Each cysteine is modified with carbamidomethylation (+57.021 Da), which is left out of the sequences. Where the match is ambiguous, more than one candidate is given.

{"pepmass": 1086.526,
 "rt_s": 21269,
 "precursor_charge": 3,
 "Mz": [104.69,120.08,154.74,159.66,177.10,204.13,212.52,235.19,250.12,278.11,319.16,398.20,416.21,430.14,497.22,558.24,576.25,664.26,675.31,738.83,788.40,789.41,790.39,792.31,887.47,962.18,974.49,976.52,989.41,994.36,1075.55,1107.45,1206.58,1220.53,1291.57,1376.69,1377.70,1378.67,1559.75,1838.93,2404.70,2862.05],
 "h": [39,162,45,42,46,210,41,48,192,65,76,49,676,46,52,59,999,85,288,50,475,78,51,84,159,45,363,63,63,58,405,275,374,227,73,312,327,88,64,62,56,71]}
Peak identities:
ion	m/z
y2	204.13
y3	319.16
y4	416.21
y5	576.25
y6	675.31
y7	788.40
y8	887.47
y9	974.49
y10	1075.55
y11	1206.58
y13	1376.69
b2	278.11
b6	664.26
b7	792.31
b9	994.36
b10	1107.45
b11	1220.53
b12	1291.57
y4-H2O	398.20
y5-H2O	558.24
y15-NH3	1559.75
a2	250.12
F immonium	120.08
y13 13C	1377.70
Suggested sequence: NYDGDVQSDILAQGFGSLGLMTSVLVCPDGK with an M+1 precursor
Probability: 0.90
PTMs: only the fixed ones; Backbone bonds with an ion: 18 of 30; Source protein: Isocitrate dehydrogenase [NADP], mitochondrial (IDH2, P48735); Organism: Homo sapiens; Residues the ladder does not order: N1-Y2, D3-V6, S8-D9, Q13-L18, G19-L20, G30-K31

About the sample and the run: Material from Homo sapiens was analysed. Sample conditions: fraction: 10. Enzyme: trypsin. Fragmentation type: HCD.